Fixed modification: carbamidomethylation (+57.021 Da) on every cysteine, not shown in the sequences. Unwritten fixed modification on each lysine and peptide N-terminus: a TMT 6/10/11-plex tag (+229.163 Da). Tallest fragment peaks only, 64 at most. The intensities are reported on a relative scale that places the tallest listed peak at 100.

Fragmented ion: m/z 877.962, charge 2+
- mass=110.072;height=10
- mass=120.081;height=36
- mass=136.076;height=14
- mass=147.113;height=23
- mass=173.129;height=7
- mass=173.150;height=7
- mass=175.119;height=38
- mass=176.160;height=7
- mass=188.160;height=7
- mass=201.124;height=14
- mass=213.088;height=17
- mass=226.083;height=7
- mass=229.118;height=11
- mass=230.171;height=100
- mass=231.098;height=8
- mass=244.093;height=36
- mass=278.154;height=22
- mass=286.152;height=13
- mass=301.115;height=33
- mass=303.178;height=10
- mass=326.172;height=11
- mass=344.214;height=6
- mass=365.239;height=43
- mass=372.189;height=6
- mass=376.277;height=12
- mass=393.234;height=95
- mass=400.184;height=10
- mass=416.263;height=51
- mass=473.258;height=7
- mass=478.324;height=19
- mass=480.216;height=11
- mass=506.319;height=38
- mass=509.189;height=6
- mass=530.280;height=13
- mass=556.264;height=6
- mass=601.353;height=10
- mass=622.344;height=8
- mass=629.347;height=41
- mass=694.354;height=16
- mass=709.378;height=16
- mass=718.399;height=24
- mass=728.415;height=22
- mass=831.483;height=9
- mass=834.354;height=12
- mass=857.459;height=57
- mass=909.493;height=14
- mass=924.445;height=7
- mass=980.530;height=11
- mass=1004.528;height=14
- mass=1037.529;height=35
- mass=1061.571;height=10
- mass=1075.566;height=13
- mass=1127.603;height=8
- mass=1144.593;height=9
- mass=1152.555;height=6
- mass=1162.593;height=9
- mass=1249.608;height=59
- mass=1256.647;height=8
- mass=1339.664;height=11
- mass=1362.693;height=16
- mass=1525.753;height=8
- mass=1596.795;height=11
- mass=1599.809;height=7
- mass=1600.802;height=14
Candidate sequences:
1) YIPDITEYDIQR (0.99)
PTMs: only the fixed ones; Elemental formula: C77[13C]4H124N17[15N]O25; Calculated mass: 1753.9090 Da; Share of listed intensity explained: 55%; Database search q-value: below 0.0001; From protein: L-2-hydroxyglutarate dehydrogenase, mitochondrial (L2HGDH, Q9VJ28); Neutral mass: 1753.909 Da
Ions assigned:
- mass=110.072;height=10 unassigned
- mass=120.081;height=36 unassigned
- mass=136.076;height=14 Imm-Y
- mass=147.113;height=23 unassigned
- mass=173.129;height=7 unassigned
- mass=173.150;height=7 unassigned
- mass=175.119;height=38 y1
- mass=176.160;height=7 unassigned
- mass=188.160;height=7 unassigned
- mass=201.124;height=14 internal DI-CO
- mass=213.088;height=17 internal PD
- mass=226.083;height=7 unassigned
- mass=229.118;height=11 internal DI
- mass=230.171;height=100 cleaved tag
- mass=231.098;height=8 internal TE
- mass=244.093;height=36 unassigned
- mass=278.154;height=22 unassigned
- mass=286.152;height=13 y2-NH3
- mass=301.115;height=33 unassigned
- mass=303.178;height=10 y2
- mass=326.172;height=11 internal IPD
- mass=344.214;height=6 unassigned
- mass=365.239;height=43 a1
- mass=372.189;height=6 unassigned
- mass=376.277;height=12 unassigned
- mass=393.234;height=95 b1
- mass=400.184;height=10 unassigned
- mass=416.263;height=51 y3
- mass=473.258;height=7 unassigned
- mass=478.324;height=19 a2
- mass=480.216;height=11 unassigned
- mass=506.319;height=38 b2
- mass=509.189;height=6 internal TEYD
- mass=530.280;height=13 unassigned
- mass=556.264;height=6 internal PDITE
- mass=601.353;height=10 unassigned
- mass=622.344;height=8 unassigned
- mass=629.347;height=41 unassigned
- mass=694.354;height=16 y5
- mass=709.378;height=16 unassigned
- mass=718.399;height=24 b4
- mass=728.415;height=22 unassigned
- mass=831.483;height=9 b5
- mass=834.354;height=12 unassigned
- mass=857.459;height=57 unassigned
- mass=909.493;height=14 unassigned
- mass=924.445;height=7 y7
- mass=980.530;height=11 unassigned
- mass=1004.528;height=14 unassigned
- mass=1037.529;height=35 y8
- mass=1061.571;height=10 b7
- mass=1075.566;height=13 unassigned
- mass=1127.603;height=8 unassigned
- mass=1144.593;height=9 unassigned
- mass=1152.555;height=6 y9
- mass=1162.593;height=9 unassigned
- mass=1249.608;height=59 y10
- mass=1256.647;height=8 unassigned
- mass=1339.664;height=11 b9
- mass=1362.693;height=16 y11
- mass=1525.753;height=8 unassigned
- mass=1596.795;height=11 unassigned
- mass=1599.809;height=7 unassigned
- mass=1600.802;height=14 unassigned

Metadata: The material is from Drosophila melanogaster. Sample conditions: extract: iPOND streptavidin pull-down of EdU-labelled nascent chromatin; multiplexed conditions: EdU pulse and thymidine chase replicates. Cleaved with trypsin. Spectra were acquired by HCD fragmentation.